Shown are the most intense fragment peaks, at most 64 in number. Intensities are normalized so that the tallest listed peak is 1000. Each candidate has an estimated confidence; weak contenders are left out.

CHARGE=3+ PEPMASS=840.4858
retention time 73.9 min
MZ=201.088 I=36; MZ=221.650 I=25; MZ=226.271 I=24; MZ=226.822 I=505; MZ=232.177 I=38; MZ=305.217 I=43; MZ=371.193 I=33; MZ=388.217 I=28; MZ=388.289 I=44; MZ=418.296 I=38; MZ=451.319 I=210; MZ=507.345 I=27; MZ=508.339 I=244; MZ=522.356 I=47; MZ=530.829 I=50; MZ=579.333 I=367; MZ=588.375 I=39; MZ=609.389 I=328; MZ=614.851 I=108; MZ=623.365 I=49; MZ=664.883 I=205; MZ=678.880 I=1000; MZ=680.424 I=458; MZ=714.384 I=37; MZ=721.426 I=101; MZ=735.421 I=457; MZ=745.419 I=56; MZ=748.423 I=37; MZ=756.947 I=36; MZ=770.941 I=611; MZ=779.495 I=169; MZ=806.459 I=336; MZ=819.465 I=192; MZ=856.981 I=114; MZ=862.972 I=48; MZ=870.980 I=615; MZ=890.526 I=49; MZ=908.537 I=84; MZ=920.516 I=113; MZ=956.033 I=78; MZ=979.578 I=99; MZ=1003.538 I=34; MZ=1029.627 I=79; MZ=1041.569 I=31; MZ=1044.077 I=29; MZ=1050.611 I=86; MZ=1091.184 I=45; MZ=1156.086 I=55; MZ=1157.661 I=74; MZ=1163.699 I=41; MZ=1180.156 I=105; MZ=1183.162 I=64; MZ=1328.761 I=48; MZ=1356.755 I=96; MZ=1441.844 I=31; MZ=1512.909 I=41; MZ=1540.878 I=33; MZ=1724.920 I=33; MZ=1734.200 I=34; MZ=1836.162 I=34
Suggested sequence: [+304.2071]-RLSGPLGGDAQIAAEVATGK[+304.2071]
Reliability: firm
Lower-ranked matches: none found
Formula: C97[13C]14H189N27[15N]4O34; Calculated mass: 2518.4364 Da; Precursor mass error: -0.3 ppm; Explained intensity: 71%; Cleavages seen: 11 of 19; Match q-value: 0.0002; Protein: Methylglyoxal synthase (mgsA, Q6MIV1); Location: 57-76; Measured neutral mass: 2518.436 Da
What each peak is:
ion	m/z
int. AE	201.088
intact tag	305.217
int. AAEV	371.193
y1	451.319
y2	508.339
b9²⁺	579.333
y3	609.389
b10²⁺	614.851
b11²⁺	678.880
y4	680.424
b12²⁺	735.421
b13²⁺	770.941
y5	779.495
b14²⁺	806.459
b15²⁺	870.980
y6-H2O	890.526
y6	908.537
b16²⁺	920.516
b17²⁺	956.033
y7	979.578
y8	1050.611
b9	1157.661
y9	1163.699
a11	1328.761
b11	1356.755
b13	1540.878

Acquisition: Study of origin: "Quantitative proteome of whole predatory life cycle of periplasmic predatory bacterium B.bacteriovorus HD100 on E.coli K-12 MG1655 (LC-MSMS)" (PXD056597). Sample species: Bdellovibrio bacteriovorus HD100. The sample: strain: HD100 and K-12 MG1655; material: cell pellet; genotype: wild type; medium: Ca/HEPES buffer. The peptides come from proteins digested with trypsin. Acquisition instrument: Orbitrap Fusion Lumos.